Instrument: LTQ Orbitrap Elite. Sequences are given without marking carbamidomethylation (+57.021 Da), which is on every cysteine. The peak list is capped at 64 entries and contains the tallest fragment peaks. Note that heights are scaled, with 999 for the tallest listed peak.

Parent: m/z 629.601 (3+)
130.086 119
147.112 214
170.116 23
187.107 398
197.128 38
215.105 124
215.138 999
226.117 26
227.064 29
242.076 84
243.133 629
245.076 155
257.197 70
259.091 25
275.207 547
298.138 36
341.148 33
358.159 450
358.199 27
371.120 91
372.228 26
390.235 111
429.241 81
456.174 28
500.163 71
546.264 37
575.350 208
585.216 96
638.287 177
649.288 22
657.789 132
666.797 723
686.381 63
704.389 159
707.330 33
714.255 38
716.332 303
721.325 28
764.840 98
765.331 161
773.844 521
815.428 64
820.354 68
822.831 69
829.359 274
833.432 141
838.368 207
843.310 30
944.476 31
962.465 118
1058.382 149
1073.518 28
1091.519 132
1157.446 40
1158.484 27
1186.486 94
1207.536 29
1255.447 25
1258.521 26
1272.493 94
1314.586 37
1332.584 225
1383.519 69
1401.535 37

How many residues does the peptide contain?
The peptide has 16 residues.

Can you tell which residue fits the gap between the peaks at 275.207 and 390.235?
With a residue mass of 115.027, aspartate (D) matches the gap of 115.028.

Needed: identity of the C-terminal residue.
Lysine [K].

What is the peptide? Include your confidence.
1. IEDVGS(ph)DEEEEGKDKK - 99%

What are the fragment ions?
130.086,y1-NH3
147.112,y1
187.107,y3-NH3^2
215.105,int DV
215.138,a2
227.064,int ED-H2O
243.133,b2
245.076,int ED
257.197,y2-H2O
259.091,int EE
275.207,y2
358.159,b3
372.228,y3-H2O
390.235,y3
429.241,int GKDK
546.264,y9^2
575.350,y5
638.287,y11-H3PO4^2
666.797,y12-H3PO4^2
686.381,y6-H2O
704.389,y6
716.332,y13-H3PO4^2
773.844,y14-H3PO4^2
815.428,y7-H2O
822.831,y14^2
833.432,y7
838.368,y15-H3PO4^2
1091.519,y9
1332.584,y12-H3PO4